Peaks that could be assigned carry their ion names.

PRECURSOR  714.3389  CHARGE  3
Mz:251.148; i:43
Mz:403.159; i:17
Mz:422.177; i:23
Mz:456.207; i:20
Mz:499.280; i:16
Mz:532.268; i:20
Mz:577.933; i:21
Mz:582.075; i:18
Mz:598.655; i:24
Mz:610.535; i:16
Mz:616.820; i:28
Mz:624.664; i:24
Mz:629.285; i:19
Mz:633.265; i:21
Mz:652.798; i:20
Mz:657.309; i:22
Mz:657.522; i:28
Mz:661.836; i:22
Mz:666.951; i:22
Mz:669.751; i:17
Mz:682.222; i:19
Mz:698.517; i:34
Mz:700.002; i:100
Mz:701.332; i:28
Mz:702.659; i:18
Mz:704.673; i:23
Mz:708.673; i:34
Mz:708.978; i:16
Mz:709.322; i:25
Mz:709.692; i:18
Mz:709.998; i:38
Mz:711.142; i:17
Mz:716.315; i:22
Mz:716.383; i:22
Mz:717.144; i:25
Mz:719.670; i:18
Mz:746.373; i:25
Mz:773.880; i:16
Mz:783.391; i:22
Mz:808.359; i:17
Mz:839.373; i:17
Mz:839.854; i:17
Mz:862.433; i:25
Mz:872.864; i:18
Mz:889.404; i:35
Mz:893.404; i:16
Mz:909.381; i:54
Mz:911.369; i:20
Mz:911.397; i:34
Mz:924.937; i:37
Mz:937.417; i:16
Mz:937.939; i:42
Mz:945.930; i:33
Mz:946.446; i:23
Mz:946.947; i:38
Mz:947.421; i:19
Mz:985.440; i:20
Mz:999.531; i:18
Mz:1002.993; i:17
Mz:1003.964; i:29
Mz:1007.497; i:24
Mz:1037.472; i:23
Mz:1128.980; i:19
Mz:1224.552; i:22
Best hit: no peptide assigned

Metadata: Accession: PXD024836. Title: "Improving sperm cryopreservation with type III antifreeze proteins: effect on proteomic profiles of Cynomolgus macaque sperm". Recorded for this sample: organism: Macaca fascicularis; material: sperm. Peptides were generated by digestion with trypsin. Instrument for these spectra: timsTOF Pro.